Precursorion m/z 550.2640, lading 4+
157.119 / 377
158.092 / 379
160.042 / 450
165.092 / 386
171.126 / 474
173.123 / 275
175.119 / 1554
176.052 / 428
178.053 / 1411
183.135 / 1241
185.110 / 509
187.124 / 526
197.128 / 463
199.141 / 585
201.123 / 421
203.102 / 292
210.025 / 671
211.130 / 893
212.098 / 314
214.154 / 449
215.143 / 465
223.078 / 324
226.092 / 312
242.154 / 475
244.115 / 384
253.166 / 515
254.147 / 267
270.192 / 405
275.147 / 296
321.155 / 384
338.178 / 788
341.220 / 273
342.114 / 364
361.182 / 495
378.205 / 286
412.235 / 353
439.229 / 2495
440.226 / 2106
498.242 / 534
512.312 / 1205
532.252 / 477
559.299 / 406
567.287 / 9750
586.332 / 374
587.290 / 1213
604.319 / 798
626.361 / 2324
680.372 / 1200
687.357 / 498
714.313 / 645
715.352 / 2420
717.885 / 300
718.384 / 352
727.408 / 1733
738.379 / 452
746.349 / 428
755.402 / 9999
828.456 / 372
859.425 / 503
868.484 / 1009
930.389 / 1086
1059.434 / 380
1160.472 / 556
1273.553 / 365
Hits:
1) (+57.02)-RPEFQPLLTESESEHGER: 70%
2) RPE(+57.02)FQPLLTESESEHGER: 5%
Observed mass: 2197.027 Da
Marked peaks, taking the likeliest candidate:
  175.119 y1
  361.182 y3
  498.242 y4
  714.313 y6
  930.389 y8
  1059.434 y9
  1160.472 y10
  1273.553 y11
  440.226 b3
  587.290 b4
  715.352 b5
  158.092 y1-NH3
  412.235 a3
  559.299 a4
  687.357 a5

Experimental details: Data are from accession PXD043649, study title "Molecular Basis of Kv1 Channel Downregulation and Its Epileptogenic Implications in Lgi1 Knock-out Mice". The sample comes from Mus musculus. Sample details: extract: anti-Kv1.2 immunoprecipitate (CHAPS-solubilised). Proteolysis: trypsin. Measured on Q Exactive.